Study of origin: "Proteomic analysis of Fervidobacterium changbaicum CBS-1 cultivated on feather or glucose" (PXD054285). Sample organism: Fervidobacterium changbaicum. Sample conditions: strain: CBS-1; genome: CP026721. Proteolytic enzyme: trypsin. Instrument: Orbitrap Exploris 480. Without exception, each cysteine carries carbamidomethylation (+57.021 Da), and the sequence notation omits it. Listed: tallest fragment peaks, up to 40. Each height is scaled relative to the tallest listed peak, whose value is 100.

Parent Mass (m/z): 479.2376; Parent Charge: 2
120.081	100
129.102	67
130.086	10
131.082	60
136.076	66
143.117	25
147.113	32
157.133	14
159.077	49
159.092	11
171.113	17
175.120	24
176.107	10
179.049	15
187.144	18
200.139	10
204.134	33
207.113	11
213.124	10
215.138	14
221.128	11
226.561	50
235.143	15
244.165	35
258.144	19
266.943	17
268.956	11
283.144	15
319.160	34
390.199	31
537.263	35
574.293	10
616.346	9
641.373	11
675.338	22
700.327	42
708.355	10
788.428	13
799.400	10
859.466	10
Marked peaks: y1 +K (147.113); y2 +G (204.134); y3 +N(deam) (319.160); y4 +A (390.199); y5 +F (537.263); y6 +Y (700.327); y7 +V (799.400); b2 +SA (159.077); b3 +V (258.144); y1-H2O (129.102); y1-NH3 (130.086); a2 (131.082); AV-CO internal (143.117); AV internal (171.113); imm(F) (120.081); imm(Y) (136.076)
Peptide call: SAVYFAN(deam)GK - 0.99
Modifications: deamidation on N7
Formula: C44H64N10O14
Precursor error: +0.3 ppm
Explained intensity: 63%
Observed mass: 956.461 Da
Residues whose order the peaks leave open: S1-A2